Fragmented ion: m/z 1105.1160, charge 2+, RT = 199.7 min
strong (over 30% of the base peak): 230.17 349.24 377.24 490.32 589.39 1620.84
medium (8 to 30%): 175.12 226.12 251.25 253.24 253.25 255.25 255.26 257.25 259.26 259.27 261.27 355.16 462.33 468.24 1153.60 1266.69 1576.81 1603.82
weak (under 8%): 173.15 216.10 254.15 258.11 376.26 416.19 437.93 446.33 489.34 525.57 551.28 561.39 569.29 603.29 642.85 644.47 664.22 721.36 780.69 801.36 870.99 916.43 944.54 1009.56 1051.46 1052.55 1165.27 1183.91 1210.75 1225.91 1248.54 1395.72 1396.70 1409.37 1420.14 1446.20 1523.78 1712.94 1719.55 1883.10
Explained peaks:
175.12 y1
216.10 SQ internal
226.12 PQ internal
230.17 intact tag
258.11 QE internal
349.24 a1
355.16 PQE internal
377.24 b1
462.33 a2
468.24 PQEL internal
490.32 b2
561.39 a3
569.29 PQELT internal
589.39 b3
1052.55 y9
1153.60 y10
1266.69 y11
1395.72 y12
1523.78 y13
1603.82 y14-NH3
1620.84 y14
Best candidate: (+229.16)-FLVPQELTMSQFASIIR (secure)
Mods: a TMT 6/10/11-plex tag on the N-terminus
Chemical formula: C99[13C]4H166N23[15N]O27S
Error: -0.2 ppm
Share of listed intensity explained: 65%
From protein: Microtubule-associated protein 1 light chain (MGAL_10B024549, A0A8B6EQU4)
Position in protein: 60-76
Precursor neutral mass: 2208.217 Da
Stretches of unproven order: M9-I16

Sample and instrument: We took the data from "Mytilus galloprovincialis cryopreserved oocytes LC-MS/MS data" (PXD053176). The analysed material came from Mytilus galloprovincialis. Experimental condition: material: oocytes; multiplexed conditions: seawater control, DMSO 1.5 M, ethylene glycol 1.5 M, each cryoprotectant with flash freezing or monitored slow freezing; fraction: 8. Proteins were subjected to digestion with trypsin. Spectra were acquired on LTQ Orbitrap Elite.